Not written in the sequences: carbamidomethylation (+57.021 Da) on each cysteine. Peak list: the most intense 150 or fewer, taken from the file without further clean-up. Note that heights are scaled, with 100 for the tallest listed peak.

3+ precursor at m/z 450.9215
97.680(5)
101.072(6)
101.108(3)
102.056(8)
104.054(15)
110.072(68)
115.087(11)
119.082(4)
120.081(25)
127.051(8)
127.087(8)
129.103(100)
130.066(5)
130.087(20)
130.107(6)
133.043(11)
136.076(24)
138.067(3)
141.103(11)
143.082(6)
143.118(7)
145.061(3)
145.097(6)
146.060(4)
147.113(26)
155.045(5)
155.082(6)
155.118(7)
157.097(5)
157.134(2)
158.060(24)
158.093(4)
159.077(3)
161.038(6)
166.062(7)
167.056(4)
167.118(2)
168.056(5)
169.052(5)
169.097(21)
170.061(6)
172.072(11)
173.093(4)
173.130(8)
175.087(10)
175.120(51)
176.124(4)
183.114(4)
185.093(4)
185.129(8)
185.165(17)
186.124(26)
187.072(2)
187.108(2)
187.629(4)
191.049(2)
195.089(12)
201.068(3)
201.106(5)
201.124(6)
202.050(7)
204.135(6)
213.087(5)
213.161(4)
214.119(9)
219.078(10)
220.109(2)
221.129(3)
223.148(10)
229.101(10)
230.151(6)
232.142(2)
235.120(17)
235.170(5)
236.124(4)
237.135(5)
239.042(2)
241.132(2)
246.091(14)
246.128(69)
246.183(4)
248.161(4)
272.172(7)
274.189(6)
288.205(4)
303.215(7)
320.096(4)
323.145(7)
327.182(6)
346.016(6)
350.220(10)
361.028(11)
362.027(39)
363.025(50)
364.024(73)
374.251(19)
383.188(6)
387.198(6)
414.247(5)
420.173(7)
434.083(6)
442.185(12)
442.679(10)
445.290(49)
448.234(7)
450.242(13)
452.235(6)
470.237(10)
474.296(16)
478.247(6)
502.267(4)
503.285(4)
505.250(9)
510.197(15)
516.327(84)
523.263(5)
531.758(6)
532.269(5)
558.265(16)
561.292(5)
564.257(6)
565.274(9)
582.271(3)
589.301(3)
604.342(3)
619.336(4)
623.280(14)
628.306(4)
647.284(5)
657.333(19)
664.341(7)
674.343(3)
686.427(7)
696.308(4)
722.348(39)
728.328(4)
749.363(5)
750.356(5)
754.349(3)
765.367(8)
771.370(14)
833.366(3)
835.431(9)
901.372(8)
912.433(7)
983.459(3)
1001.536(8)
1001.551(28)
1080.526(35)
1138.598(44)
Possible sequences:
1) LVHGEEGLAAAKR: 0.99
Theoretical neutral mass: 1349.7415 Da | Mass error: +0.8 ppm | Intensity explained: 26% | Bond coverage: 10 of 12 | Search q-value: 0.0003 | From protein: Tyrosine--tRNA ligase (tyrS, A0AB37VG51) | Residues: 310-322 | Measured neutral mass: 1349.743 Da | Stretches of unproven order: G4-E6
What each peak is: 516.327 -> y5; 110.072 -> immonium H; 175.120 -> y1; 445.290 -> y4; 1138.598 -> y11; 722.348 -> b7; 374.251 -> y3; 185.165 -> a2; 223.148 -> y4^2; 350.220 -> b3; 835.431 -> b8; 214.119 -> internal AAA; 1001.536 -> y10; 102.056 -> immonium E; 303.215 -> y2; 686.427 -> y7; 561.292 -> y11-NH3^2; 619.336 -> y12^2; 213.161 -> b2; 158.093 -> y1-NH3; 176.124 -> y1 M+1; 187.629 -> y3^2; 101.108 -> immonium K

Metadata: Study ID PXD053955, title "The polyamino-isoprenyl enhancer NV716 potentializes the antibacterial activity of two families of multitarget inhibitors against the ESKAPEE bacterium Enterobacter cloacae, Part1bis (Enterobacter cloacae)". Species of origin: Enterobacter cloacae. Conditions of this sample: strain: ATCC 23355; material: cell lysate; extract: streptavidin enrichment of click-labelled proteins. Cleavage enzyme: trypsin. MS/MS acquired on Q Exactive Plus. Multiply charged fragments may be listed at their singly charged m/z, since the data were charge-deconvoluted.